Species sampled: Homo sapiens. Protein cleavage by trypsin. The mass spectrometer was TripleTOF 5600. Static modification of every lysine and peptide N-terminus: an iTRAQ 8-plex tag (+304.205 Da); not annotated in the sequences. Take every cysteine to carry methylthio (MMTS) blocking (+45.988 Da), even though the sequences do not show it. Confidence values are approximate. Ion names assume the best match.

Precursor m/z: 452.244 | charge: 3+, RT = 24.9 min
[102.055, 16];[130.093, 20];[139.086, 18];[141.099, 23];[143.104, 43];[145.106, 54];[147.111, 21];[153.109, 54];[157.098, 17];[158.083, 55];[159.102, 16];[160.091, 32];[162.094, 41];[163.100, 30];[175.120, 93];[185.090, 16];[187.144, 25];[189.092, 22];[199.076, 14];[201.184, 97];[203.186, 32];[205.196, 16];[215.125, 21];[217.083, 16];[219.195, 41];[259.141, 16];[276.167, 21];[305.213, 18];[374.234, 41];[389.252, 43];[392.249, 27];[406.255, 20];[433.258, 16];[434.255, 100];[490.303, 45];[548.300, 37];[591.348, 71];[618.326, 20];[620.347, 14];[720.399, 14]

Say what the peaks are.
{"175.120": "y1 +R", "276.167": "y2 +T", "389.252": "y3 +L", "490.303": "y4 +T", "591.348": "y5 +T", "434.255": "b1 +E", "548.300": "b2 +N", "259.141": "y2-NH3", "102.055": "imm. E", "305.213": "intact tag"}

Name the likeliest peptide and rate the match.
ENSETTLTR
ID confidence: confident

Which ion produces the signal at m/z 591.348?
The annotation at m/z 591.348 is y5, which stands for the last 5 residues (TTLTR), charge 1+.

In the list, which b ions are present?
b1 and b2.